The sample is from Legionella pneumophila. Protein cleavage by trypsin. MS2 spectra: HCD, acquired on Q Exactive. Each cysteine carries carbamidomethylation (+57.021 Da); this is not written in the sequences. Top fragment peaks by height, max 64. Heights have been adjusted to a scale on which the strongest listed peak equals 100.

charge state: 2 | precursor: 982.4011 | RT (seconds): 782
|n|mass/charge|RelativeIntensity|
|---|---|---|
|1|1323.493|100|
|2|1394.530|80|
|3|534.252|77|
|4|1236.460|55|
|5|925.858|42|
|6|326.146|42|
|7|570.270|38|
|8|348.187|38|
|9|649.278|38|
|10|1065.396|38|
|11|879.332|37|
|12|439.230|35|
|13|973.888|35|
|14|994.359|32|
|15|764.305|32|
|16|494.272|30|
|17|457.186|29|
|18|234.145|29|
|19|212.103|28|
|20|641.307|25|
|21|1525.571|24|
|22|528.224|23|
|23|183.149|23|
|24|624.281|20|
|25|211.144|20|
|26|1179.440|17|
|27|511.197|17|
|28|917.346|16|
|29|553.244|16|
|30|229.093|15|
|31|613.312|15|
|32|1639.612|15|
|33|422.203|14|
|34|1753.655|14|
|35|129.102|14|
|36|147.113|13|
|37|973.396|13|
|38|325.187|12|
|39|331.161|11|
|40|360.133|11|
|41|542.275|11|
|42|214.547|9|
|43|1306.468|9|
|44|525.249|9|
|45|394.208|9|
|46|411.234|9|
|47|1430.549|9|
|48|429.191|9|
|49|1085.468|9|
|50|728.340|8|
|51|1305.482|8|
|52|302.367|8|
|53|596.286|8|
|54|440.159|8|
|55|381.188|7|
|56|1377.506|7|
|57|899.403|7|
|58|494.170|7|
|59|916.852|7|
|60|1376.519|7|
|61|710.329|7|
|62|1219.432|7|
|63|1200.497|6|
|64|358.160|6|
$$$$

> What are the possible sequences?
LPNNMASGNADDDDGENSK (confidence 99%)

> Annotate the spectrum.
129.102 y1-18 | 147.113 y1 | 183.149 a2 | 211.144 b2 | 212.103 PN internal | 229.093 NN internal | 234.145 y2 | 325.187 b3 | 326.146 PNN internal | 331.161 y3-17 | 348.187 y3 | 360.133 NNM internal | 411.234 a4 | 422.203 b4-17 | 439.230 b4 | 457.186 PNNM internal | 528.224 PNNMA internal | 534.252 y5 | 542.275 a5 | 553.244 b5-17 | 570.270 b5 | 613.312 a6 | 624.281 b6-17 | 641.307 b6 | 649.278 y6 | 710.329 b7-18 | 728.340 b7 | 764.305 y7 | 879.332 y8 | 899.403 b9 | 916.852 y18-18^2+ | 917.346 y18-17^2+ | 925.858 y18^2+ | 973.396 p-18^2+ | 973.888 p-17^2+ | 994.359 y9 | 1065.396 y10 | 1085.468 b11 | 1179.440 y11 | 1200.497 b12 | 1219.432 y12-17 | 1236.460 y12 | 1305.482 y13-18 | 1306.468 y13-17 | 1323.493 y13 | 1376.519 y14-18 | 1377.506 y14-17 | 1394.530 y14 | 1430.549 b14 | 1525.571 y15 | 1639.612 y16 | 1753.655 y17

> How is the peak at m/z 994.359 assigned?
The peak at m/z 994.359 is y9: the last 9 residues (DDDDGENSK), charge 1+.

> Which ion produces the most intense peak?
You are looking at y13 at m/z 1323.493, which corresponds to the last 13 residues (SGNADDDDGENSK), charge 1+.